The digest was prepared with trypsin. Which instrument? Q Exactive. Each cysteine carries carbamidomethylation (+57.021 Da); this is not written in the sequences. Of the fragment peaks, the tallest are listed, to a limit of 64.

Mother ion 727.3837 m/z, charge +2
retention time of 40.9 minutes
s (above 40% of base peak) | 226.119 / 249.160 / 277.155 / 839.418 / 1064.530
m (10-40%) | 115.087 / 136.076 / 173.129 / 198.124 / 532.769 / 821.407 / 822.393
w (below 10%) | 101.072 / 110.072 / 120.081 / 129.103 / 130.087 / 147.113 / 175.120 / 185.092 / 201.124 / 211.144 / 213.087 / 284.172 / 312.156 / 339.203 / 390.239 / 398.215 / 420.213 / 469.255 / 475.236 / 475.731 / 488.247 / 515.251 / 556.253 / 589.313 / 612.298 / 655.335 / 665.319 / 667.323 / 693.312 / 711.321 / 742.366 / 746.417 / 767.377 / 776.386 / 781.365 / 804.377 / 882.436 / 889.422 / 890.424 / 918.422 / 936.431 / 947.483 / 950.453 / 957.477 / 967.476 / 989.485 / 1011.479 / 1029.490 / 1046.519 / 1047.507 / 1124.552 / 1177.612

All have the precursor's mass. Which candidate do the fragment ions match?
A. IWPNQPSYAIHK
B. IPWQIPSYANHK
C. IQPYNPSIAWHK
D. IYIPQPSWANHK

D. b and y ions that find a matching peak: 2 for A, 5 for B, 3 for C and 15 for D.

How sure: near certain
Peak identities:
- 147.113: y1+ +K
- 284.172: y2+ +H
- 398.215: y3+ +N
- 469.255: y4+ +A
- 655.335: y5+ +W
- 742.366: y6+ +S
- 839.418: y7+ +P
- 420.213: y7++
- 967.476: y8+ +Q
- 1064.530: y9+ +P
- 532.769: y9++
- 1177.612: y10+ +I
- 589.313: y10++
- 277.155: b2+ +IY
- 390.239: b3+ +I
- 129.103: y1-H2O+
- 130.087: y1-NH3+
- 821.407: y7-H2O+
- 822.393: y7-NH3+
- 950.453: y8-NH3+
- 475.236: y8-H2O++
- 475.731: y8-NH3++
- 1046.519: y9-H2O+
- 1047.507: y9-NH3+
- 249.160: a2+
- 185.092: int. PS
- 198.124: int. PQ-CO
- 211.144: int. IP
- 226.119: int. PQ
- 339.203: int. IPQ
- 556.253: int. PSWAN
- 667.323: int. PQPSWA
- 693.312: int. PSWANH
- 101.072: imm(Q)
- 110.072: imm(H)
- 136.076: imm(Y)